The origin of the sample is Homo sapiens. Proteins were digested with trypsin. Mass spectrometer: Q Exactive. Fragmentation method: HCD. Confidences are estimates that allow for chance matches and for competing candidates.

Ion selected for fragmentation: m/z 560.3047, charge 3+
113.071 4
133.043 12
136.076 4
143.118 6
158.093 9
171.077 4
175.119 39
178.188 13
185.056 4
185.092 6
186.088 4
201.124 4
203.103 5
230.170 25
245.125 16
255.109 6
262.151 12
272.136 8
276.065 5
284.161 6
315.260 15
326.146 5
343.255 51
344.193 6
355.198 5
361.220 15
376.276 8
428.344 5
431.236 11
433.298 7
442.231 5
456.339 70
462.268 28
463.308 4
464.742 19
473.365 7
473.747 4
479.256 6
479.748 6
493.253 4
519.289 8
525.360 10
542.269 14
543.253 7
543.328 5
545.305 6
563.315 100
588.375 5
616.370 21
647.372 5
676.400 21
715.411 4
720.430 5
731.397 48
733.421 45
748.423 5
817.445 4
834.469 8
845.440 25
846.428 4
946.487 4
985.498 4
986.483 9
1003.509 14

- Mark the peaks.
    175.119 y1
  262.151 y2
  361.220 y3
  462.268 y4
  563.315 y5
  676.400 y6
  733.421 y7
  834.469 y8
  343.255 b1
  456.339 b2
  616.370 b3
  731.397 b4
  845.440 b5
  946.487 b6
  1003.509 b7
  158.093 y1-NH3
  245.125 y2-NH3
  344.193 y3-NH3
  545.305 y5-H2O
  715.411 y7-H2O
  817.445 y8-NH3
  985.498 b7-H2O
  986.483 b7-NH3
  315.260 a1
  428.344 a2
  588.375 a3
  185.092 internal TT-H2O
  201.124 internal TV
  203.103 internal TT
  276.065 internal C(cam)D
  133.043 Imm-C(cam)
  230.170 cleaved tag

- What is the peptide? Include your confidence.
  (tmt)-IIC(cam)DNTGITTVSR
Match confidence: confident, 99%

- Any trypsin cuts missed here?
  None present.

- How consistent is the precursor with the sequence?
  The calculated m/z comes out at 560.3047, for an error of 0.0 ppm.

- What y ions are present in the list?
  y1, y2, y3, y4, y5, y6, y7 and y8.